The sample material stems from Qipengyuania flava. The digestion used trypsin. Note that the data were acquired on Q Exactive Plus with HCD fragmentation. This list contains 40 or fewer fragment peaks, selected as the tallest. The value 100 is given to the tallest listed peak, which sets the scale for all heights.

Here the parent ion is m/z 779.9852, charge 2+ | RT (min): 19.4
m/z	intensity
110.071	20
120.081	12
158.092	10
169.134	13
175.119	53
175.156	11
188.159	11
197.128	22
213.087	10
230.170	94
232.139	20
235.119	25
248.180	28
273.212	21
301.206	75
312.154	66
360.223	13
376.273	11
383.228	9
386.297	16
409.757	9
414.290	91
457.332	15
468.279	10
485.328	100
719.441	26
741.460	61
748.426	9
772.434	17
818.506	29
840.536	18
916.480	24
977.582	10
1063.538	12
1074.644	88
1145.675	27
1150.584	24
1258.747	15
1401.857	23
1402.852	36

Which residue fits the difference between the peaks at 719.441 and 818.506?
Difference 99.065, in line with valine (V) (residue mass 99.068).

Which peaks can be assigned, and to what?
175.119 (y1) | 741.460 (y7) | 840.536 (y8) | 977.582 (y9) | 1074.644 (y10) | 1145.675 (y11) | 301.206 (b1) | 414.290 (b2) | 485.328 (b3) | 719.441 (b5) | 818.506 (b6) | 409.757 (b6^2) | 158.092 (y1-NH3) | 273.212 (a1) | 386.297 (a2) | 457.332 (a3) | 169.134 (internal VP-CO) | 197.128 (internal VP) | 235.119 (internal PH) | 468.279 (internal PISAV) | 110.071 (imm H) | 230.170 (whole tag)

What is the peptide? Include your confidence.
[TMT6plex]-ALAPHVPISAVVR [confident]

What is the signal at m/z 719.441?
The ion b5 gives the peak at m/z 719.441; it corresponds to the first 5 residues (ALAPH), charge 1+.